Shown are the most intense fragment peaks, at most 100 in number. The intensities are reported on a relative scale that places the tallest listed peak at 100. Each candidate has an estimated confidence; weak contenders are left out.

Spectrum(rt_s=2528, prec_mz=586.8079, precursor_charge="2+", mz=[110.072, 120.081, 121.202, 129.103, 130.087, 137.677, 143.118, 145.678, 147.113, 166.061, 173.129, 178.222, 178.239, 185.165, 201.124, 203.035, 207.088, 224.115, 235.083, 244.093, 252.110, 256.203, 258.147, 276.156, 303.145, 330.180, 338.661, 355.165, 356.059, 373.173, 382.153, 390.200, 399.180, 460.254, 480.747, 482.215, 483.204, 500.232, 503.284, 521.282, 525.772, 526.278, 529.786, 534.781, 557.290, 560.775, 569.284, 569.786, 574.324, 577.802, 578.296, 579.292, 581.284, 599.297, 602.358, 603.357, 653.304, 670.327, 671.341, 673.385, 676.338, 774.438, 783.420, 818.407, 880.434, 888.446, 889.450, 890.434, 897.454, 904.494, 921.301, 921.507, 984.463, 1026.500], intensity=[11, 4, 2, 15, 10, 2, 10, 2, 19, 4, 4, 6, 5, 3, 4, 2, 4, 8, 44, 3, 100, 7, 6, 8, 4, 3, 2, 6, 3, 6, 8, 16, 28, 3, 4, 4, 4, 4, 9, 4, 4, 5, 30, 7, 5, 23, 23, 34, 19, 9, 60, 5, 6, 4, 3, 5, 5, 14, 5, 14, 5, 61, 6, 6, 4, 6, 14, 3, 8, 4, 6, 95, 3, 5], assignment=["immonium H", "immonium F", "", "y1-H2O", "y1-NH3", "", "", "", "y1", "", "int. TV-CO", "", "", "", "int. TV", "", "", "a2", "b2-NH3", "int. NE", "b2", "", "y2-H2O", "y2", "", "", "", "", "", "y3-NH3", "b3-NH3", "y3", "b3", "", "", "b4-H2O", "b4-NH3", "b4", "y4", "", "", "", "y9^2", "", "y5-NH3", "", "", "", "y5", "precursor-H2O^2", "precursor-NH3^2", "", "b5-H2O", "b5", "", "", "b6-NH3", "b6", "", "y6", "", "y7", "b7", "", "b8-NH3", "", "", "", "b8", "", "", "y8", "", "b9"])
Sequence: NHFTVALNEK - very strong
PTMs: none | Precursor neutral mass: 1171.601 Da

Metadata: Digestion protease: trypsin. The instrument in this experiment was Orbitrap Fusion Lumos; ions were fragmented by HCD.